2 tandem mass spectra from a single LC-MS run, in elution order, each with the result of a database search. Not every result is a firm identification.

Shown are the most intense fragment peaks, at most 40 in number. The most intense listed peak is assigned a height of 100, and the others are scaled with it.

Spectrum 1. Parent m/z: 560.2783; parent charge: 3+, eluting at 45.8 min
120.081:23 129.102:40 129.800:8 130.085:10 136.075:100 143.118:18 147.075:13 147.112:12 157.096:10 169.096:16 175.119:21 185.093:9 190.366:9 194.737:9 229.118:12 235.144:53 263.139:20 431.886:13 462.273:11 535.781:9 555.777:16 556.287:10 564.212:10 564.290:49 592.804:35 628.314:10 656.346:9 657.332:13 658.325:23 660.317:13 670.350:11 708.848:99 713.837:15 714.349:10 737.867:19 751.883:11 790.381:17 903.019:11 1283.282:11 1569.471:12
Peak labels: y1+ +R (175.119), y9++ (564.290), y10++ +G (592.804), y11++ +M (658.325), y12++ +T (708.848), y13++ +Y (790.381), b2+ +VY (263.139), y9-NH3++ (555.777), a2+ (235.144), imm. Y (136.075)
Assignment: VYTMGPPRE(cam)ELSSR, 30% or VYTMGPPREE(cam)LSSR, 30% or VYTM(cam)GPPREELSSR, 10%
The peaks do not settle the modification site.
Neutral mass: 1677.813 Da

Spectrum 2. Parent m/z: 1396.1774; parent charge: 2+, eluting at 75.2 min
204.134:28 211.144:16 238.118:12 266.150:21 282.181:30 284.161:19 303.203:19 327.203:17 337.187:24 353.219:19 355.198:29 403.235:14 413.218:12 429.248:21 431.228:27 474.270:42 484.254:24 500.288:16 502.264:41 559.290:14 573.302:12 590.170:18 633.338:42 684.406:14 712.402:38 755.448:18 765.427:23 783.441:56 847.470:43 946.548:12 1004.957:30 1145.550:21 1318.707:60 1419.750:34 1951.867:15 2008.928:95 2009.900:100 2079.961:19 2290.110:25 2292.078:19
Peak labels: nothing assigned
Assignment: unassigned
Neutral mass: 2790.340 Da

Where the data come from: This one is from Mus musculus. Conditions of this sample: strain: C57BL/6; material: forebrain; time: postnatal day 0; genotype: Mettl14 conditional knockout (Nestin-Cre); treatment: IgG control pull-down; extract: co-immunoprecipitation, in-gel digest. Enzymatic digestion was performed using trypsin. For these measurements the instrument was Q Exactive Plus and fragmentation was done by HCD.